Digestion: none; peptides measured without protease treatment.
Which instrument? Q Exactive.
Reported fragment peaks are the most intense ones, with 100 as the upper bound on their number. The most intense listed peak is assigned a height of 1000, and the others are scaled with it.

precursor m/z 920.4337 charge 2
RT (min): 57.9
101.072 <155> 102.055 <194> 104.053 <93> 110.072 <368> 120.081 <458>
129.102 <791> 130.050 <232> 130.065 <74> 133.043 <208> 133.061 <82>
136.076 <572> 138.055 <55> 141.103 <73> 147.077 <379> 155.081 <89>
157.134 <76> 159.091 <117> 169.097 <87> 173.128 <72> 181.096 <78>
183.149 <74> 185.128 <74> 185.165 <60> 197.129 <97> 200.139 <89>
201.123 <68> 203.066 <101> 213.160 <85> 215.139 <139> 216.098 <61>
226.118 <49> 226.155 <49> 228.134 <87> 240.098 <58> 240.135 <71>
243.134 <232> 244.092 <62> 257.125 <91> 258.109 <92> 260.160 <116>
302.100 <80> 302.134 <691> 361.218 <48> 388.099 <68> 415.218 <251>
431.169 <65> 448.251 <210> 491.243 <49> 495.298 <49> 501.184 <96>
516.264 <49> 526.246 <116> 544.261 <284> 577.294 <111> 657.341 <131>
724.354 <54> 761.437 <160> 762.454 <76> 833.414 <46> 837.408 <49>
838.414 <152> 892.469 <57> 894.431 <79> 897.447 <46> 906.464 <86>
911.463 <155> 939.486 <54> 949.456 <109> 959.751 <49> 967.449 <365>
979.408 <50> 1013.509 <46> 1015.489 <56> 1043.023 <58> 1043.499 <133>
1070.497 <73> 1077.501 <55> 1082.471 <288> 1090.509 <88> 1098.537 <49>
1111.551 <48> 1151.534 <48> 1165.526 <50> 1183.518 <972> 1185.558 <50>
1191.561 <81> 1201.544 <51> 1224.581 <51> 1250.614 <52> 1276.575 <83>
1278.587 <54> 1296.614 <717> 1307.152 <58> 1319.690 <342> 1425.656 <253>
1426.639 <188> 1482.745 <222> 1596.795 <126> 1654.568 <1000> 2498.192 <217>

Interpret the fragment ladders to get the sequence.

The precursor appears at m/z 920.4337 with charge 2+; its neutral mass is 1838.853 Da.

y ladder, read from the C-terminal end, beginning with water plus a proton (19.018):
y? 361.218: +342.200 = a gap consistent with R + W
y? 448.251: +87.033 = S
y? 577.294: +129.043 = E
y? 724.354: +147.060 = F
y? 838.414: +114.060 = N
y? 967.449: +129.035 = E
y? 1082.471: +115.022 = D
y? 1183.518: +101.047 = T
y? 1296.614: +113.096 = L/I
y? 1425.656: +129.042 = E
Mass difference, last y ion to MH+: 414.20 = residues left unassigned

b ladder from the N-terminus, baseline proton = 1.007:
b2 203.066: +202.059 = a gap consistent with A + M, or D + S
b3 302.134: +99.068 = V
b4 415.218: +113.084 = L/I
b5 544.261: +129.043 = E
b6 657.341: +113.080 = L/I

So far the sequence reads {202.059}VLELTDENFES{342.200}, with masses in place of the unread parts. Each L may be isoleucine.

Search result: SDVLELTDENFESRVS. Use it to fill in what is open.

SD weighs 202.059, for the gap of 202.059.
RVS weighs 342.202, for the gap of 342.200.
Calculated mass 1838.853 Da; observed 1838.853 Da.

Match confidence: firm
Interpreted peaks: immonium E = 102.055 | immonium F = 120.081 | b2 = 203.066 | b3 = 302.134 | y3 = 361.218 | b4 = 415.218 | y4 = 448.251 | a5 = 516.264 | b5-H2O = 526.246 | b5 = 544.261 | y5 = 577.294 | b6 = 657.341 | y6 = 724.354 | y7 = 838.414 | y8 = 967.449 | y9 = 1082.471 | y10-H2O = 1165.526 | y10 = 1183.518 | y11-H2O = 1278.587 | y11 = 1296.614 | y12 = 1425.656